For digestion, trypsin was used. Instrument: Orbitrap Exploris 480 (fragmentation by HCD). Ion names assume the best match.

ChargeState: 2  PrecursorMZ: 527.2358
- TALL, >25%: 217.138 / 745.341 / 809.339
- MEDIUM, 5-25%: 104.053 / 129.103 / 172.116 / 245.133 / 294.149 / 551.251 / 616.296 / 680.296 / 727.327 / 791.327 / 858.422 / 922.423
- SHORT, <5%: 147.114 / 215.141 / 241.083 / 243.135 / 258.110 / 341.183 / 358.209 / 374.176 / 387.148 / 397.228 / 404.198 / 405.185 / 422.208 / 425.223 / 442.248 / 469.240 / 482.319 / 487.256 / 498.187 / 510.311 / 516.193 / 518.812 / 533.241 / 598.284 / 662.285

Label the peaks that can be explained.
147.114: y1 +K, 294.149: y2 +M(ox), 422.208: y3 +Q, 551.251: y4 +E, 680.296: y5 +E, 809.339: y6 +E, 922.423: y7 +I, 245.133: b2 +MI, 374.176: b3 +E, 129.103: y1-H2O, 358.209: y3-CH4SO, 404.198: y3-H2O, 405.185: y3-NH3, 487.256: y4-CH4SO, 533.241: y4-H2O, 616.296: y5-CH4SO, 662.285: y5-H2O, 745.341: y6-CH4SO, 791.327: y6-H2O, 858.422: y7-CH4SO, 217.138: a2, 215.141: int. IE-CO, 243.135: int. IE, 258.110: int. EQ, 516.193: int. EEEQ, 104.053: imm(M)

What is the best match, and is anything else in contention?
MIEEEQM(ox)K (confidence 0.99)

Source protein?
Large ribosomal subunit protein bL19 (rplS, A0A8S0W4Z3), residues 6 to 13.

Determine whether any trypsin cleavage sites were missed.
There are none.

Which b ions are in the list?
b2 and b3.